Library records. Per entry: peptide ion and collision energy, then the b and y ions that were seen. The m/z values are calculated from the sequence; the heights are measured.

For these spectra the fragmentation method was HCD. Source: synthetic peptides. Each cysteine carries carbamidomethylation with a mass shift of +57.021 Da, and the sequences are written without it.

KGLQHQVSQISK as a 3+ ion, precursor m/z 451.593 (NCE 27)
147.113; 16.0 y1
234.145; 31.0 y2
281.663; 1.0 y5++
282.666; 17.0 b5++
299.208; 1.0 b3
331.198; 1.0 y6++
346.696; 42.0 b6++
347.229; 6.0 y3
395.227; 5.0 y7++
396.230; 15.0 b7++
427.266; 5.0 b4
439.746; 9.0 b8++
463.756; 15.0 y8++
475.287; 4.0 y4
503.775; 24.0 b9++
527.786; 3.0 y9++
560.317; 11.0 b10++
562.320; 49.0 y5
564.325; 33.0 b5
584.328; 8.0 y10++
603.833; 12.0 b11++
612.838; 100.0 y11++
661.388; 46.0 y6
692.384; 5.0 b6
789.446; 15.0 y7
791.452; 3.0 b7
926.505; 5.0 y8
1006.543; 3.0 b9

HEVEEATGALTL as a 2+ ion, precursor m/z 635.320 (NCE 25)
132.102; 17.0 y1
233.150; 82.0 y2
267.109; 6.0 b2
346.234; 9.0 y3
427.188; 15.0 b8++
462.707; 59.0 b9++
519.249; 28.0 b10++
569.772; 93.0 b11++
695.299; 14.0 b6
796.347; 11.0 b7
853.369; 25.0 b8
924.406; 100.0 b9
1037.490; 90.0 b10
1138.537; 12.0 b11

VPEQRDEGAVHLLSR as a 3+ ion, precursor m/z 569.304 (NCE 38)
175.119; 22.0 y1
197.128; 4.0 b2
262.151; 11.0 y2
313.193; 59.0 y5++
326.171; 1.0 b3
362.727; 5.0 y6++
375.235; 42.0 y3
426.756; 4.0 y8++
456.215; 2.0 b8++
488.319; 83.0 y4
491.277; 3.0 y9++
491.733; 5.0 b9++
541.267; 1.0 b10++
548.791; 2.0 y10++
609.797; 4.0 b11++
625.378; 57.0 y5
626.841; 4.0 y11++
690.871; 35.0 y12++
724.446; 9.0 y6
755.392; 35.0 y13++
803.918; 100.0 y14++
852.505; 8.0 y8
854.400; 2.0 b7
911.422; 3.0 b8
981.548; 6.0 y9
982.459; 46.0 b9
1081.527; 13.0 b10
1096.575; 5.0 y10

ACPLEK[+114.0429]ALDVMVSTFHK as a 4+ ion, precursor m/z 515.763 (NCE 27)
232.075; 51.0 b2
266.648; 4.0 y4++
284.172; 5.0 y2
310.164; 8.0 y5++
359.698; 7.0 y6++
425.218; 9.0 y7++
474.752; 9.0 y8++
532.266; 15.0 y9++
556.774; 7.0 b9++
588.808; 8.0 y10++
610.326; 100.0 y15+++
619.320; 47.0 y5
624.326; 11.0 y11++
718.388; 42.0 y6
745.395; 6.0 y12++
849.429; 25.0 y7
948.497; 6.0 y8
1063.524; 7.0 y9

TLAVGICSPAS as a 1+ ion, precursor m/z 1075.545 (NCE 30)
215.139; 15.0 b2
274.140; 100.0 y3
286.176; 49.0 b3
361.172; 30.0 y4
442.266; 31.0 b5
521.202; 17.0 y5
555.350; 17.0 b6

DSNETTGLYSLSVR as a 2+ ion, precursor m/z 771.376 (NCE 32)
175.119; 33.0 y1
203.066; 11.0 b2
274.187; 7.0 y2
317.109; 16.0 b3
361.219; 27.0 y3
446.152; 15.0 b4
474.303; 14.0 y4
547.199; 5.0 b5
561.336; 47.0 y5
648.247; 3.0 b6
724.399; 82.0 y6
818.353; 3.0 b8
837.483; 24.0 y7
894.504; 100.0 y8
995.552; 93.0 y9
1096.600; 88.0 y10
1225.642; 25.0 y11
1339.685; 3.0 y12